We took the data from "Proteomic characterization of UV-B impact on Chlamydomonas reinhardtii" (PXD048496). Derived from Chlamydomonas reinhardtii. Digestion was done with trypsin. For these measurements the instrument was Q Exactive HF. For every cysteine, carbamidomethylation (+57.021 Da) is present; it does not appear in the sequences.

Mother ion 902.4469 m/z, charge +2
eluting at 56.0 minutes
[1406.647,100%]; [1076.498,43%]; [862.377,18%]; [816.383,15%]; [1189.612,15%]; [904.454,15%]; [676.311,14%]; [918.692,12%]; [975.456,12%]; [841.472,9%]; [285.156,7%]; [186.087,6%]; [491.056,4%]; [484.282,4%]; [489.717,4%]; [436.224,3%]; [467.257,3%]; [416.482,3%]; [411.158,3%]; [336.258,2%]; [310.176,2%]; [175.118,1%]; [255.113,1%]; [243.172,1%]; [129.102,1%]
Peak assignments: y1 175.12 | b2 186.09 | b3 285.16 | y5 676.31 | y7 862.38 | y8 975.46 | y9 1076.50 | y10 1189.61 | y12 1406.65
Candidate: ANVIGCLTLADVCNQR
P(correct): 99%
Mass error: +1.4 ppm
Matched intensity: 72%
Bonds covered: 9 of 15
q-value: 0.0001
Protein: NAD-dependent epimerase/dehydratase (EZY22, A2PZD2)
Residues: 88-103
Protein's organism: Chlamydomonas reinhardtii
Neutral mass: 1802.879 Da